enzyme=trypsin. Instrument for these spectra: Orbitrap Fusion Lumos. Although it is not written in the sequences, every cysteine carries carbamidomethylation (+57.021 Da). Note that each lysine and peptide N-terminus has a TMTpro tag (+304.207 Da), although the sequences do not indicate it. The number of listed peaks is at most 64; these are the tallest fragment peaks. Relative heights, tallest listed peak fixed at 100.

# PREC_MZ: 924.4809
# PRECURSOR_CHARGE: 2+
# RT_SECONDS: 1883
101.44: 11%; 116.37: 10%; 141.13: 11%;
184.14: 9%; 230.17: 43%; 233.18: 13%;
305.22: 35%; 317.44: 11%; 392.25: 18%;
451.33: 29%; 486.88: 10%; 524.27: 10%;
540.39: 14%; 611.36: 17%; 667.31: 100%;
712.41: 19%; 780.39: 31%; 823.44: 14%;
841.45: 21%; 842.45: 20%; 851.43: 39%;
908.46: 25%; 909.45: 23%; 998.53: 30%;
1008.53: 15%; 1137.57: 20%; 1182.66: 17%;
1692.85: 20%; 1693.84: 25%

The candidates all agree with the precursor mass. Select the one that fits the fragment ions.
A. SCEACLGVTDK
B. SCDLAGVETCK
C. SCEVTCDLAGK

The peptide is SCDLAGVETCK (B). Compare the matched b and y ions: 2 for A, 9 for B and 3 for C.

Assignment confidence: 99%
Interpreted peaks: [(451.33, "y1"), (611.36, "y2"), (712.41, "y3"), (841.45, "y4"), (392.25, "b1"), (667.31, "b3"), (780.39, "b4"), (851.43, "b5"), (908.46, "b6"), (823.44, "y4-H2O"), (524.27, "a2"), (305.22, "intact tag")]